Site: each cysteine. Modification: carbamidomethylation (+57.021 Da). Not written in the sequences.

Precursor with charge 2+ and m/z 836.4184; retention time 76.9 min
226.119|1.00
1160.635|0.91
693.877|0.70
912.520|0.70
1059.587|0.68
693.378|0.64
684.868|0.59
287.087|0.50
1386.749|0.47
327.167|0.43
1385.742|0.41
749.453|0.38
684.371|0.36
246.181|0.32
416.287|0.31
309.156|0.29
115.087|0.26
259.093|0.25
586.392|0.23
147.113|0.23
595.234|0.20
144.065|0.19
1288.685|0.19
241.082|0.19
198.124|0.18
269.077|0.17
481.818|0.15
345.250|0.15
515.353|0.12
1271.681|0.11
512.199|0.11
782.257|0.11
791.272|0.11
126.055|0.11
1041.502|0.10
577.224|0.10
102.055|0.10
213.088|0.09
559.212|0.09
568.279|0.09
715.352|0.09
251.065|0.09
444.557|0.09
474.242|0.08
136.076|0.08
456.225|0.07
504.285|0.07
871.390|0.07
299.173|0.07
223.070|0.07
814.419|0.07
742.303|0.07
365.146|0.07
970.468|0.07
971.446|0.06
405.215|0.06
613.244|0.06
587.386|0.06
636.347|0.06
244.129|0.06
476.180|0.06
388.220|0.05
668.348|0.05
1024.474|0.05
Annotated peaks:
* 147.113 = y1+ +K
* 246.181 = y2+ +V
* 345.250 = y3+ +V
* 416.287 = y4+ +A
* 515.353 = y5+ +V
* 586.392 = y6+ +A
* 749.453 = y7+ +Y
* 912.520 = y8+ +Y
* 1059.587 = y9+ +F
* 1160.635 = y10+ +T
* 1288.685 = y11+ +Q
* 1385.742 = y12+ +P
* 693.378 = y12++
* 287.087 = b2+ +(ac)-ED
* 512.199 = b4+ +PQ
* 613.244 = b5+ +T
* 684.371 = y12-H2O++
* 684.868 = y12-NH3++
* 269.077 = b2-H2O+
* 595.234 = b5-H2O+
* 742.303 = b6-H2O+
* 144.065 = a1+
* 259.093 = a2+
* 198.124 = int. PQ-CO
* 213.088 = int. DP
* 226.119 = int. PQ
* 309.156 = int. PQT-H2O
* 327.167 = int. PQT
* 405.215 = int. YAVA
* 102.055 = E immonium
* 136.076 = Y immonium
* 693.877 = y12++ isotope
* 1386.749 = y12+ isotope
Sequences that fit:
#1 (ac)-EDPQTFYYAVAVVK (99%)
Molecular formula: C79H114N16O24; Precursor mass error: +1.8 ppm; Bond coverage: 12 of 13; Species: Homo sapiens; Neutral mass: 1670.822 Da; Order not shown by the fragments: E1-D2

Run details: Derived from Homo sapiens. Proteins were subjected to digestion with trypsin. Fragmented by HCD.